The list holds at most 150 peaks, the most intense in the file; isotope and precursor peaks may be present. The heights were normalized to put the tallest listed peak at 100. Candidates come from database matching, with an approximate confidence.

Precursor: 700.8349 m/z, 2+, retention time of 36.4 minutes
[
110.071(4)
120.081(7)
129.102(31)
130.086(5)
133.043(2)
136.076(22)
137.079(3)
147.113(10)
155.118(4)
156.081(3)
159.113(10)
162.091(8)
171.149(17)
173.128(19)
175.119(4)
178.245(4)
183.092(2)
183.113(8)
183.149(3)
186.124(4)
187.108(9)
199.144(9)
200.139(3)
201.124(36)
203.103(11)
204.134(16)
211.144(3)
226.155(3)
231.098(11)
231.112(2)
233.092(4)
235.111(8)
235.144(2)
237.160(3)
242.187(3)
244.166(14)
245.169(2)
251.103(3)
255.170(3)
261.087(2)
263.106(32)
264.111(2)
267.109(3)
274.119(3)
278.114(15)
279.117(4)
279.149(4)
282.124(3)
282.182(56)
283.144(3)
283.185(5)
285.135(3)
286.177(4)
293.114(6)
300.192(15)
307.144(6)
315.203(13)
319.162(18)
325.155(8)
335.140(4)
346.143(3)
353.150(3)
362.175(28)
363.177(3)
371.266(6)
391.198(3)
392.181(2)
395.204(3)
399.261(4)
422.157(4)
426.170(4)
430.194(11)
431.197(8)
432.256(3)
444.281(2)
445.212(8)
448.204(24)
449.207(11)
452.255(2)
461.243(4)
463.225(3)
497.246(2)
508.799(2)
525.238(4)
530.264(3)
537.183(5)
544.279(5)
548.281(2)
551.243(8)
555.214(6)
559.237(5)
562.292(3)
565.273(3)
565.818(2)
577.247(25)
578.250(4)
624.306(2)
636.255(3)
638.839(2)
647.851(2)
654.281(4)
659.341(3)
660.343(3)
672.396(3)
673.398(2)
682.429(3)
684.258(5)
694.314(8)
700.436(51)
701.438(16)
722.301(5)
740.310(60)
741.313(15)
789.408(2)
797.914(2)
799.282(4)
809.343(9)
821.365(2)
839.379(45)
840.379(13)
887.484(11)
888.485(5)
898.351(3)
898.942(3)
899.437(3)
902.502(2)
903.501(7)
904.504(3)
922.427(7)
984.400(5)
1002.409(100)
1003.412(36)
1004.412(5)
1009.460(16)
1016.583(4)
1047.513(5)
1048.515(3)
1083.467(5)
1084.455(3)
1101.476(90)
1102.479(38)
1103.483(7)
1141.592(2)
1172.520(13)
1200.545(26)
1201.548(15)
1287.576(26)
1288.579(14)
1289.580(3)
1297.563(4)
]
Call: LSVVM(+31.99)VYEEDGK, 90%
Modifications: dioxidation on M5 | Calculated monoisotopic mass: 1399.6541 Da | Explained intensity: 69% | Backbone bonds with an ion: 11 of 11 | Order not shown by the fragments: none
Labelled peaks:
* 129.10 = y1-H2O+
* 130.09 = y1-NH3+
* 136.08 = immonium Y
* 137.08 = immonium Y isotope
* 147.11 = y1+
* 171.15 = int VV-CO
* 173.13 = a2+
* 183.11 = b2-H2O+
* 186.12 = y2-H2O+
* 187.11 = y2-NH3+
* 199.14 = int VV
* 201.12 = b2+
* 204.13 = y2+
* 235.11 = int VM(+31.99)-CO
* 263.11 = int VM(+31.99)
* 264.11 = int VM(+31.99) isotope
* 282.18 = b3-H2O+
* 283.19 = b3-H2O+ isotope
* 286.18 = int SVV
* 293.11 = int YE
* 300.19 = b3+
* 319.16 = y3+
* 362.18 = int VVM(+31.99)
* 363.18 = int VVM(+31.99) isotope
* 371.27 = a4+
* 392.18 = int VYE
* 399.26 = b4+
* 422.16 = int YEE
* 426.17 = int M(+31.99)VY
* 430.19 = y4-H2O+
* 448.20 = y4+
* 449.21 = int SVVM(+31.99)
* 461.24 = int VVM(+31.99)V
* 525.24 = int VM(+31.99)VY
* 537.18 = int YEED
* 544.28 = b5-H2O+
* 551.24 = y9++
* 555.21 = int M(+31.99)VYE
* 559.24 = y5-H2O+
* 562.29 = b5+
* 577.25 = y5+
* 578.25 = y5+ isotope
* 722.30 = y6-H2O+
* 740.31 = y6+
* 741.31 = y6+ isotope
* 821.37 = y7-H2O+
* 839.38 = y7+
* 840.38 = y7+ isotope
* 984.40 = y8-H2O+
* 1002.41 = y8+
* 1003.41 = y8+ isotope
* 1004.41 = y8+ 2nd isotope
* 1083.47 = y9-H2O+
* 1084.46 = y9-NH3+
* 1101.48 = y9+
* 1102.48 = y9+ isotope
* 1103.48 = y9+ 2nd isotope
* 1200.55 = y10+
* 1201.55 = y10+ isotope
* 1287.58 = y11+
* 1288.58 = y11+ isotope
* 1289.58 = y11+ 2nd isotope

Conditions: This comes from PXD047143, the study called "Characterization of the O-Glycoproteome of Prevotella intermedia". The sample derives from Prevotella intermedia ATCC 25611 = DSM 20706. Protease for the digest: trypsin. Acquired on Orbitrap Fusion Lumos.